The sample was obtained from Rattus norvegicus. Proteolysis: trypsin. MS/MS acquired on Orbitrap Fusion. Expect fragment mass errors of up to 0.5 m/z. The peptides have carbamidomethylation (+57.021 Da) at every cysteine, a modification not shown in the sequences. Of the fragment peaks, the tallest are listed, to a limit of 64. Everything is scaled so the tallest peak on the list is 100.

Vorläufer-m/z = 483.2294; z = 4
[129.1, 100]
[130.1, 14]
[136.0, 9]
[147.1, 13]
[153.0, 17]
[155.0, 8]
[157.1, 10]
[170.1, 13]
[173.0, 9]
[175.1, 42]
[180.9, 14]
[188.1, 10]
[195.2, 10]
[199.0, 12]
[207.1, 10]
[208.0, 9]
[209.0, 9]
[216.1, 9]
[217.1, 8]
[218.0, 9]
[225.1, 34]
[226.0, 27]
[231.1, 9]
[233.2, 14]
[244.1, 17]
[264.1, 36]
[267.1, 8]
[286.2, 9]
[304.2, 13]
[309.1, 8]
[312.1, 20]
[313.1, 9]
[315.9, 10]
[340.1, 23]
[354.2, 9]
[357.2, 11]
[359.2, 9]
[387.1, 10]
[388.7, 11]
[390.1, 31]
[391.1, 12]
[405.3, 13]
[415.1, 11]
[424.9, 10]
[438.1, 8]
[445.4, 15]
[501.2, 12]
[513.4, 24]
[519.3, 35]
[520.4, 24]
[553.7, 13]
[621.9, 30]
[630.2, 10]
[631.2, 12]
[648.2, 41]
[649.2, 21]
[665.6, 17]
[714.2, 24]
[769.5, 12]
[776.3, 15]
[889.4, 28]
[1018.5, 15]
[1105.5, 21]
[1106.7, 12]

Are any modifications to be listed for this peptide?
None.

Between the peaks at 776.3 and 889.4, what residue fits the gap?
They sit 113.1 apart, and that matches leucine or isoleucine (L/I) (residue mass 113.1).

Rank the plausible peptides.
#1 ENMEPSHSEIKEESKR [secure]

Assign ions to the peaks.
175.1 is y1 +R, 390.1 is y3 +SK, 519.3 is y4 +E, 648.2 is y5 +E, 776.3 is y6 +K, 388.7 is y6 2+, 889.4 is y7 +I, 445.4 is y7 2+, 1018.5 is y8 +E, 1105.5 is y9 +S, 553.7 is y9 2+, 621.9 is y10 2+ +H, 665.6 is y11 2+ +S, 244.1 is b2 +EN, 157.1 is y1-H2O, 631.2 is y5-NH3, 216.1 is a2, 649.2 is y5 M+1, 1106.7 is y9 M+1